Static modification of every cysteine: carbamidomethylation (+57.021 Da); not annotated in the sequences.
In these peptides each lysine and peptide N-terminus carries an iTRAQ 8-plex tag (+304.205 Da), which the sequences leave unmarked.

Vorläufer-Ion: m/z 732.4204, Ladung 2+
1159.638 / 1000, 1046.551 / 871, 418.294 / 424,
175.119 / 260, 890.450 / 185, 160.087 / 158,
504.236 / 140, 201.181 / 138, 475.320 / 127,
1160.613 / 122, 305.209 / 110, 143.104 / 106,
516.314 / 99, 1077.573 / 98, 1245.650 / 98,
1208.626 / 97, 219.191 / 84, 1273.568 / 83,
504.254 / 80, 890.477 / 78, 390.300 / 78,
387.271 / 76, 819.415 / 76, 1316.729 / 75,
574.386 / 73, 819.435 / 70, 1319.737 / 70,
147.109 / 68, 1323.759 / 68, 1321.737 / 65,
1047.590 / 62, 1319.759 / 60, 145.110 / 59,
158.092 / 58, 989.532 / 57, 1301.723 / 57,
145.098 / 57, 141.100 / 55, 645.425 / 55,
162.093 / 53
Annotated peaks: [(158.092, "y1-NH3"), (175.119, "y1"), (387.271, "y3"), (390.300, "a1"), (418.294, "b1"), (475.320, "b2"), (516.314, "y4"), (574.386, "b3"), (645.425, "b4"), (819.415, "y7"), (890.450, "y8"), (989.532, "y9"), (1046.551, "y10"), (1077.573, "b8")]
Peptide matches:
1) IGVASSEELVR (0.99)
Elemental formula: C56[13C]7H110N17[15N]O21
Mass error: -2.4 ppm
Explained intensity: 45%
Backbone bonds with an ion: 7 of 10
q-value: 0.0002
Neutral mass: 1462.826 Da

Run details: Organism(s): Mus musculus. The sample: material: cultured fibroblast cells; time: 24 h treatment; medium: DMEM with 10% fetal bovine serum; mixed in run: normal NIH-3T3 and Ras-transformed NIH-3T3 cells treated with vehicle (DMSO), geldanamycin, PU-H71 or pochoxime A. Proteins were proteolysed with trypsin. Acquisition instrument: TripleTOF 5600.